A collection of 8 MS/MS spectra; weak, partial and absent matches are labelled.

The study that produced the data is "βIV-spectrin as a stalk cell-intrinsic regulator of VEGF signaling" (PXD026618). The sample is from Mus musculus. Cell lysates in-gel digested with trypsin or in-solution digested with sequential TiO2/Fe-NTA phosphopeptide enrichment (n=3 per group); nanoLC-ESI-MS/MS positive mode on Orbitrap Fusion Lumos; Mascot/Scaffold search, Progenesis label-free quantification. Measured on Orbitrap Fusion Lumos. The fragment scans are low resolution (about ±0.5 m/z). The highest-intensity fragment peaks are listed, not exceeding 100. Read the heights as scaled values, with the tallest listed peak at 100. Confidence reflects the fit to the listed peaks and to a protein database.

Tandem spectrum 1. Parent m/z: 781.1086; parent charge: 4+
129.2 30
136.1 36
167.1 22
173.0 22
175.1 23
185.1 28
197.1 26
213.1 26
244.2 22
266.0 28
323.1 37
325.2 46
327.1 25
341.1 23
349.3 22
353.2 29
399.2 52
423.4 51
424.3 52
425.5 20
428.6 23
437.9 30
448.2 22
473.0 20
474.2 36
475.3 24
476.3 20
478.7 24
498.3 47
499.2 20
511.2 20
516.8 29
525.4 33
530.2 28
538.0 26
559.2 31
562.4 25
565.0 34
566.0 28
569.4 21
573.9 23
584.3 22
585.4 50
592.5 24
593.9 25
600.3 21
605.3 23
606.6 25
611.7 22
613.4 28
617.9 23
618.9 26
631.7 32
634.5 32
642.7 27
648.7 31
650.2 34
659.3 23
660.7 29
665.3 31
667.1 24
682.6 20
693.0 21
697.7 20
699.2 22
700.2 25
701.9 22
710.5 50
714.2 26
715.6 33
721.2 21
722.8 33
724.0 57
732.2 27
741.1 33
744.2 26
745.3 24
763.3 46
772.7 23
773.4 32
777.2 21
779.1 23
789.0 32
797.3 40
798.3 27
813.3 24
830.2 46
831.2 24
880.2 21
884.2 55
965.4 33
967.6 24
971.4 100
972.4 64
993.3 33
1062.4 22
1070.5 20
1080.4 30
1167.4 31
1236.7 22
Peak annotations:
m/z 971.4: y9
m/z 972.4: y9 M+1
m/z 884.2: y8
m/z 399.2: y3
m/z 710.5: y20^3
m/z 830.2: b9
m/z 797.3: y7
m/z 323.1: b6^2
m/z 136.1: imm(Y)
m/z 993.3: b10
m/z 1167.4: y11
m/z 1080.4: b11
m/z 613.4: y5
m/z 530.2: a5
m/z 798.3: y7 M+1
m/z 700.2: y6
m/z 831.2: b9 M+1
m/z 584.3: y11^2
m/z 173.0: a2
m/z 1070.5: y10
Possible sequences:
1) SLGYHSGAGYSPDGVEPIS[Phospho]PVSSPSLTHDK [firm, 98%]
Modified residues: phosphorylation on S19
Theoretical neutral mass: 3120.4077 Da
Neutral mass: 3120.405 Da
Stretches of unproven order: S1-S6, G7-G9, P12-S19, L26-T27, H28-K30

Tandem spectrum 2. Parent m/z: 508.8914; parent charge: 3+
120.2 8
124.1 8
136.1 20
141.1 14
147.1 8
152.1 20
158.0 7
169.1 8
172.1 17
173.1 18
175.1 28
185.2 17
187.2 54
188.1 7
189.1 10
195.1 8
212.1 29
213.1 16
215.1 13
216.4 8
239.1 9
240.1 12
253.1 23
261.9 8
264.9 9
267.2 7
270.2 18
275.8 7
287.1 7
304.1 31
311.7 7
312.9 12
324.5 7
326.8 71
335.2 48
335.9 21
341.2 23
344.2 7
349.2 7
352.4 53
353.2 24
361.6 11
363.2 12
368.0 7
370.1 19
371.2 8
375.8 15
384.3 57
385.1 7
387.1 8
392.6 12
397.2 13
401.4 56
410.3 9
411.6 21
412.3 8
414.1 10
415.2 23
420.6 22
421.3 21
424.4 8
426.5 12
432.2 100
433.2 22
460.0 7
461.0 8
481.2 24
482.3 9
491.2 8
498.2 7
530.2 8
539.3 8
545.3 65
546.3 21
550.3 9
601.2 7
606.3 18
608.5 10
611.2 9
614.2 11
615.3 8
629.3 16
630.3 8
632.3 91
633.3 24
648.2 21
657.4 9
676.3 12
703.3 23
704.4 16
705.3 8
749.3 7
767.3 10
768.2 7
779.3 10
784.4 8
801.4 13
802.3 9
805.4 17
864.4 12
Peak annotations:
m/z 432.2: y3
m/z 632.3: y5
m/z 545.3: y4
m/z 304.1: y2
m/z 175.1: y1
m/z 633.3: y5 M+1
m/z 481.2: b4-98
m/z 253.1: b2-17
m/z 546.3: y4 M+1
m/z 648.2: b5-98
m/z 270.2: b2
m/z 779.3: y6
m/z 414.1: y3-18
m/z 482.3: b4-98 M+1
m/z 611.2: b9^2
m/z 287.1: y2-17
m/z 324.5: b5-98^2
m/z 158.0: y1-17
m/z 498.2: b8-98^2
Possible sequences:
1) IRT[Phospho]QS[Phospho]FSLQER [firm, 98%]
Modified residues: phosphorylation on T3 and phosphorylation on S5
Theoretical neutral mass: 1523.6535 Da
Neutral mass: 1523.652 Da
Stretches of unproven order: I1-R2, T3-S5

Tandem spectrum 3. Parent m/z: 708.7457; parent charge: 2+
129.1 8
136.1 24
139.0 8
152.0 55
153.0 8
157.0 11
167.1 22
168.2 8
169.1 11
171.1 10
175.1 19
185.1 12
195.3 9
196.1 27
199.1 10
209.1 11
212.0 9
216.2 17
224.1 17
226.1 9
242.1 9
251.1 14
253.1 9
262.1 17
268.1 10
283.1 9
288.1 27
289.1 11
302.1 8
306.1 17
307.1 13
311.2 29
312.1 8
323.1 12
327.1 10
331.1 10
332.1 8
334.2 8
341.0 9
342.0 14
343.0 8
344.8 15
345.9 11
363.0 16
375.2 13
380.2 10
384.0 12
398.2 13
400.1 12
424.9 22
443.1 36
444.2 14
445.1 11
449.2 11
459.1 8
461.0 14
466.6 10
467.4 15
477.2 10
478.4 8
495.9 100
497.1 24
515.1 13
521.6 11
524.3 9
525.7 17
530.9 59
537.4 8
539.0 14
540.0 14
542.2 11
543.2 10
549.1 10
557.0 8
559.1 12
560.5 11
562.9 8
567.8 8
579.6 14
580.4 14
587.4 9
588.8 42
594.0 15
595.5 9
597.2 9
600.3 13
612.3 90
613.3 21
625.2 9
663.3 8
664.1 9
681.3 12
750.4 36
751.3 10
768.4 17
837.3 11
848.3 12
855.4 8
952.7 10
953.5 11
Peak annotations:
m/z 612.3: y6-98
m/z 175.1: y1
m/z 262.1: y2
m/z 251.1: b2-18
m/z 375.2: y3
m/z 953.5: y9-98
m/z 542.2: y4
m/z 268.1: b3-98
m/z 171.1: b2-98
Possible sequences:
1) TS[Phospho]PSSS[Phospho]PAS[Phospho]LSR [tentative, 50%]
2) TS[Phospho]PS[Phospho]SSPAS[Phospho]LSR [speculative, 20%]
3) TS[Phospho]PSS[Phospho]SPAS[Phospho]LSR [speculative, 15%]
4) anything else [speculative, 15%]
Same sequence; the site is what is uncertain.
Neutral mass: 1415.477 Da

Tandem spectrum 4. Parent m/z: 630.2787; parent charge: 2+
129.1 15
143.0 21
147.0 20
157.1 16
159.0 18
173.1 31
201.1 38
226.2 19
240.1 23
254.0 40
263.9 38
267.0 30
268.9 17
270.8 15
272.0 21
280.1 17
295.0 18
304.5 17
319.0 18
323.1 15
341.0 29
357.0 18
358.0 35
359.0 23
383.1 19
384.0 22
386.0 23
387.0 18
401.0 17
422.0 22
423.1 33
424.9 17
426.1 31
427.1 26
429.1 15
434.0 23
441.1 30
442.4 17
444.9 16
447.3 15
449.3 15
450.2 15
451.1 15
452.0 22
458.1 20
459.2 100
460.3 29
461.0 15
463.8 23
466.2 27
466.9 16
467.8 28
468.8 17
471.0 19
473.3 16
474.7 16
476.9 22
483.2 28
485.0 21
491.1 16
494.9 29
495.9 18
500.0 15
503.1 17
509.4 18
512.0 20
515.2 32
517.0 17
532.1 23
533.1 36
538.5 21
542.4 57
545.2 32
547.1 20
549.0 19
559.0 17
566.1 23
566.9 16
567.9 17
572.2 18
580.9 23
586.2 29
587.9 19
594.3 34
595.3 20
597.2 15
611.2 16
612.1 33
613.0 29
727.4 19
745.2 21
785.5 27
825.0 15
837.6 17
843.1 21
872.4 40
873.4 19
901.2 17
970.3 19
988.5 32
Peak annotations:
m/z 459.2: y4
m/z 542.4: y5-98 or y10-18^2
m/z 254.0: b3-18
m/z 533.1: b6
m/z 515.2: b6-18
m/z 988.5: y9
m/z 460.3: y4 M+1
m/z 272.0: b3
m/z 147.0: y1
m/z 727.4: y6
m/z 159.0: b2
m/z 901.2: y8
m/z 129.1: y1-18
Possible sequences:
1) ASLSSSST[Phospho]PQSK [fair, 70%]
2) ASLSSSS[Phospho]TPQSK [speculative, 15%]
3) anything else [speculative, 15%]
Same sequence; the site is what is uncertain.
Neutral mass: 1258.543 Da

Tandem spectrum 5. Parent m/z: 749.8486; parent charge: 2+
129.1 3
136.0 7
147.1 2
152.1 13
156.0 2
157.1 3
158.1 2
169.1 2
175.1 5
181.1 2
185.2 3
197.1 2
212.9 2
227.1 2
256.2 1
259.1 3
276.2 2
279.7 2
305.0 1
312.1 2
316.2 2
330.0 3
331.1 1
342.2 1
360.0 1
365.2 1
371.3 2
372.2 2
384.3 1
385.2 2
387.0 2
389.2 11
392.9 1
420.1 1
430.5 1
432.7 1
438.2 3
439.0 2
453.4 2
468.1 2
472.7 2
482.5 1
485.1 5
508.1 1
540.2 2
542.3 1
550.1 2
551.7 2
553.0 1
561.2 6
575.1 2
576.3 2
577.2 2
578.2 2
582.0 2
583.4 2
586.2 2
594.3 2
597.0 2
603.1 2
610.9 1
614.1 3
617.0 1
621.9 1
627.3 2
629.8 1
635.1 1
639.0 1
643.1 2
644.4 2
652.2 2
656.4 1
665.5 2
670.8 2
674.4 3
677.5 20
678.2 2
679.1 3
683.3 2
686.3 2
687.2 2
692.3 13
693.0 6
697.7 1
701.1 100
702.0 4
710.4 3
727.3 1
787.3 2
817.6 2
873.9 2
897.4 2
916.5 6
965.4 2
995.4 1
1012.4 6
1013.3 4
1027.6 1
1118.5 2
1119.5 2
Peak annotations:
m/z 701.1: parent-98^2
m/z 389.2: y3
m/z 1012.4: b10-98
m/z 561.2: y5
m/z 916.5: y8
m/z 485.1: b5-98
m/z 175.1: y1
m/z 1013.3: b10-98 M+1
m/z 259.1: y2-17
m/z 157.1: y1-18
m/z 674.4: y6
m/z 787.3: y7
m/z 1118.5: y10
m/z 197.1: a2
m/z 897.4: b9-98
m/z 1119.5: y10 M+1
m/z 727.3: b7-98
Possible sequences:
1) GS[Phospho]RSDELLGDLTR [fair, 75%]
2) GSRS[Phospho]DELLGDLTR [speculative, 25%]
Same sequence; the site is what is uncertain.
Neutral mass: 1497.683 Da

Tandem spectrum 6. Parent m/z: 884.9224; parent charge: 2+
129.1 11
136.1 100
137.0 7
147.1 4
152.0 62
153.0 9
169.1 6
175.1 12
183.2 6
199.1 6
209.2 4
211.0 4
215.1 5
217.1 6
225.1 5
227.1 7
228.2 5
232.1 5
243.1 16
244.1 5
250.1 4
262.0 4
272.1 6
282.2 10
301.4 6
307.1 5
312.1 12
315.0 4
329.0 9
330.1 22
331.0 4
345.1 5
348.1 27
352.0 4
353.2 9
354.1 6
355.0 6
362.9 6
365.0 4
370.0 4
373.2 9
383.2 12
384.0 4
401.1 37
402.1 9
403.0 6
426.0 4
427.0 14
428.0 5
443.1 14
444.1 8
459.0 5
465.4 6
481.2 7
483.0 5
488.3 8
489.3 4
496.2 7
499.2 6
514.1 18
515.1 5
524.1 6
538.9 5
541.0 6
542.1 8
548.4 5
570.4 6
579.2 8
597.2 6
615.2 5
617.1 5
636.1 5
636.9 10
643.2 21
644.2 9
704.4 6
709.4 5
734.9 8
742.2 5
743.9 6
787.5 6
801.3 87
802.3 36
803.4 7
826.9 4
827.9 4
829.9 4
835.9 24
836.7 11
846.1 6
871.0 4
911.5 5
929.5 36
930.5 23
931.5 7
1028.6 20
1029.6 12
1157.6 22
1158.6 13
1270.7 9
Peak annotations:
m/z 801.3: y7
m/z 802.3: y7 M+1
m/z 929.5: y8
m/z 835.9: parent-98^2
m/z 930.5: y8 M+1
m/z 1157.6: y10
m/z 643.2: b6-98
m/z 1028.6: y9
m/z 514.1: b5-98
m/z 1158.6: y10 M+1
m/z 1029.6: y9 M+1
m/z 175.1: y1
m/z 383.2: y3-18
m/z 1270.7: y11
m/z 644.2: b6-98 M+1
m/z 488.3: y4
m/z 579.2: y10^2
m/z 499.2: b4
m/z 272.1: b3-98
m/z 704.4: y6
m/z 515.1: b5-98 M+1
m/z 742.2: b7-98
m/z 911.5: y8-18
m/z 384.0: y3-18 M+1
m/z 352.0: b3-18
m/z 370.0: b3
Possible sequences:
1) S[Phospho]DSELEVKPSESLLR [good, 85%]
2) SDS[Phospho]ELEVKPSESLLR [speculative, 10%]
Same sequence; the site is what is uncertain.
Modified residues: phosphorylation on S1
Theoretical neutral mass: 1767.8292 Da
Neutral mass: 1767.830 Da
Stretches of unproven order: S1-S3, S10-E11, S12-L14

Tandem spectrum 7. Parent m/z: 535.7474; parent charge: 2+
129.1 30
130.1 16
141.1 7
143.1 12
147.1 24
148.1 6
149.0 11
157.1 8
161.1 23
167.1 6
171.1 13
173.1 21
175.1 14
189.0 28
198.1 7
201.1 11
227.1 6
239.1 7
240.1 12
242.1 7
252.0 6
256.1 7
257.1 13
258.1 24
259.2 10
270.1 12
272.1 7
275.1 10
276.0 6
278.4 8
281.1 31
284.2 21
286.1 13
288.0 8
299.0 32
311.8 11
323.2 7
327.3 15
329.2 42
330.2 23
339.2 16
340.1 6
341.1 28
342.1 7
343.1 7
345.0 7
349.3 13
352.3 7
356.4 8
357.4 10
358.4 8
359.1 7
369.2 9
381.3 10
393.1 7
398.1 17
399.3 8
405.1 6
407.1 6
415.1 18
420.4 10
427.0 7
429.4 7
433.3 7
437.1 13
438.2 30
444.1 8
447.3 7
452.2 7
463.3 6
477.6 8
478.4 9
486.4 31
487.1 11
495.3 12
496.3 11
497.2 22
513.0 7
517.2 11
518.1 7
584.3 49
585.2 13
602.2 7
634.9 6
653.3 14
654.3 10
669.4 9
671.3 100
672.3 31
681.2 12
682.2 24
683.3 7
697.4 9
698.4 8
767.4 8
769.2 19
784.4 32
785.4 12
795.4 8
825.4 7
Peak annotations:
m/z 671.3: y7-98
m/z 584.3: y6-98
m/z 329.2: y3
m/z 784.4: y8-98
m/z 672.3: y7-98 M+1
m/z 486.4: parent-98^2
m/z 189.0: b2
m/z 682.2: y6
m/z 161.1: a2
m/z 497.2: y5-98
m/z 284.2: b3-18
m/z 769.2: y7
m/z 398.1: y4-98
m/z 175.1: y1
m/z 171.1: b2-18
m/z 585.2: y6-98 M+1
m/z 785.4: y8-98 M+1
m/z 157.1: y1-18
m/z 683.3: y6 M+1
Possible sequences:
1) TSLSSVS[Phospho]PGR [firm, 99%]
Modified residues: phosphorylation on S7
Theoretical neutral mass: 1069.4805 Da
Neutral mass: 1069.480 Da
Stretches of unproven order: T1-S2, S5-S7, P8-G9

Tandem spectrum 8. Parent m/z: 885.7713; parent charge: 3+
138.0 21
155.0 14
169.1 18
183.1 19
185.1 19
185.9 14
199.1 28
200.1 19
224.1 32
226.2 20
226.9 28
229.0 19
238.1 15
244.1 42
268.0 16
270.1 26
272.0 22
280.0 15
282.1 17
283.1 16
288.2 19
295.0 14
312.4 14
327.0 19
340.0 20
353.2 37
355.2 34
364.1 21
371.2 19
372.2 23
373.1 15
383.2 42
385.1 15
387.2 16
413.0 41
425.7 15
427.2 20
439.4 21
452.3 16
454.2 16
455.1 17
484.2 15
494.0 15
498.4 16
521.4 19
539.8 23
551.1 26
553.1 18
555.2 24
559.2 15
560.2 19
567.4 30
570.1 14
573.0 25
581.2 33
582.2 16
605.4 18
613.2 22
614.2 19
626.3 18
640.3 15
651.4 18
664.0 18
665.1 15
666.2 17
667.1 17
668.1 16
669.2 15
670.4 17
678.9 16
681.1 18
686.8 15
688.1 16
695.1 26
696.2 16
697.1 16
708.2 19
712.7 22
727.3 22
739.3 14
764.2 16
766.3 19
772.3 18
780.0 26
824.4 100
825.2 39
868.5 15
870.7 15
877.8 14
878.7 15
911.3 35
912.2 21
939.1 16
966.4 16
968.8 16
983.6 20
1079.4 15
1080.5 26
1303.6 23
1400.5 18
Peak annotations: no ion series assigned
Possible sequences: unknown
Neutral mass: 2654.292 Da